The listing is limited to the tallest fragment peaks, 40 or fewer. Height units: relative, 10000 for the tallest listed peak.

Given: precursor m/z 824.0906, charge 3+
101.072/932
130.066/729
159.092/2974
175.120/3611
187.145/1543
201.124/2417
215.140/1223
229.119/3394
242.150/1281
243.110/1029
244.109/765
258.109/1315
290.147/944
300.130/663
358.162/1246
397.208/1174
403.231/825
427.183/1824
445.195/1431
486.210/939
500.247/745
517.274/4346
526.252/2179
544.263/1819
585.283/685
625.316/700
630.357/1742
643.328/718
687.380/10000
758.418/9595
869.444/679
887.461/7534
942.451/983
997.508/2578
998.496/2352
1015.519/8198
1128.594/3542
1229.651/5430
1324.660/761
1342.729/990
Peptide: VEESVVNQGWITLQEAGINLDR [99%]
Modified residues: none | Formula: C107H172N30O37 | Monoisotopic mass: 2469.2500 Da | Precursor mass error: +0.0 ppm | Share of listed intensity explained: 97% | Species: Escherichia coli
Peaks accounted for:
101.072  immonium Q
159.092  immonium W
175.120  y_1+
187.145  int(IT-CO)
201.124  a_2+
215.140  int(IT)
229.119  b_2+
242.150  int(LQ)
243.110  int(NQ)
244.109  int(GW)
258.109  int(QE)
290.147  y_2+
300.130  int(NQG)
358.162  b_3+
403.231  y_3+
427.183  b_4-H2O+
445.195  b_4+
486.210  int(NQGW)
500.247  y_4-NH3+
517.274  y_4+
526.252  b_5-H2O+
544.263  b_5+
625.316  b_6-H2O+
630.357  y_5+
643.328  b_6+
687.380  y_6+
758.418  y_7+
869.444  y_8-H2O+
887.461  y_8+
942.451  b_9+
997.508  y_9-H2O+
998.496  y_9-NH3+
1015.519  y_9+
1128.594  y_10+
1229.651  y_11+
1324.660  b_12-H2O+
1342.729  y_12+

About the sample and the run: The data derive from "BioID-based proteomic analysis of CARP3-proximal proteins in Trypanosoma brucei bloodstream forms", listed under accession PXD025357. The sample was sourced from Trypanosoma brucei. Sample conditions: material: cells; time: bloodstream form. The digest was prepared with trypsin. Data were collected on Q Exactive. Fragment m/z values are singly charged equivalents where a charge could be assigned, and as recorded otherwise.